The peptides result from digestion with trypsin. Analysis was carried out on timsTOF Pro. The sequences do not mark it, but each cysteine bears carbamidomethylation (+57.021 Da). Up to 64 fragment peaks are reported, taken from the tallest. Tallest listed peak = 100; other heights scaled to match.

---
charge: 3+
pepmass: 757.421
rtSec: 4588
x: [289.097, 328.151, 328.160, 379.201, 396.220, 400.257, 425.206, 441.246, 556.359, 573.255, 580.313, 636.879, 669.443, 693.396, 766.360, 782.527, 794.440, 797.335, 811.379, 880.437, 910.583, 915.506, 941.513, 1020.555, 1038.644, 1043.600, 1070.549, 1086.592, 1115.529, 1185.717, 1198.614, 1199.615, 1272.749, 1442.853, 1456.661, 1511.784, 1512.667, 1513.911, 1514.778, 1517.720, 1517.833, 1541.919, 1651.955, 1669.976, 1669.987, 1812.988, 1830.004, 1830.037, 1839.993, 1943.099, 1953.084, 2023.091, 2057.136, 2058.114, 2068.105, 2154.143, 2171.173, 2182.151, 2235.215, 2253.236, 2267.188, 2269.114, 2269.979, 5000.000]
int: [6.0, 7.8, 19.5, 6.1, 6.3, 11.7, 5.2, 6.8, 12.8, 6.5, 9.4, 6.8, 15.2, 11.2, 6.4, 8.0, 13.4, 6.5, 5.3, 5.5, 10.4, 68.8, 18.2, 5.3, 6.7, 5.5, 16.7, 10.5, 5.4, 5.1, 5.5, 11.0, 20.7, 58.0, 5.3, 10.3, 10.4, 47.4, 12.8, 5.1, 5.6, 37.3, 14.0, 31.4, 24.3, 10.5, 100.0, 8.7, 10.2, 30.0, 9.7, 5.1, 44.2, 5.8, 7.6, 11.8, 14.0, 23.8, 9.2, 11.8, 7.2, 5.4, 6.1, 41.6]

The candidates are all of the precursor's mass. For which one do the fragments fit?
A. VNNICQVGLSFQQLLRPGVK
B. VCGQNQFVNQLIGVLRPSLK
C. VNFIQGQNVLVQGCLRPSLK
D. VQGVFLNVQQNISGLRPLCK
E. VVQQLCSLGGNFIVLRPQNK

Option A: VNNICQVGLSFQQLLRPGVK. Matched b and y ions stand at 19 for A, 1 for B, 2 for C, 2 for D and 2 for E.

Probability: 99%
Peak identities: 289.097 int CQ | 328.160 b3 | 400.257 y4 | 441.246 b4 | 556.359 y5 | 636.879 y11^2 | 669.443 y6 | 782.527 y7 | 811.379 b7-NH3 | 910.583 y8 | 915.506 y16^2 | 1020.555 y18-NH3^2 | 1038.644 y9 | 1185.717 y10 | 1272.749 y11 | 1442.853 y13 | 1541.919 y14 | 1651.955 y15-H2O | 1669.976 y15 | 1812.988 y16-NH3 | 1830.004 y16 | 1943.099 y17 | 2057.136 y18 | 2154.143 y19-NH3 | 2171.173 y19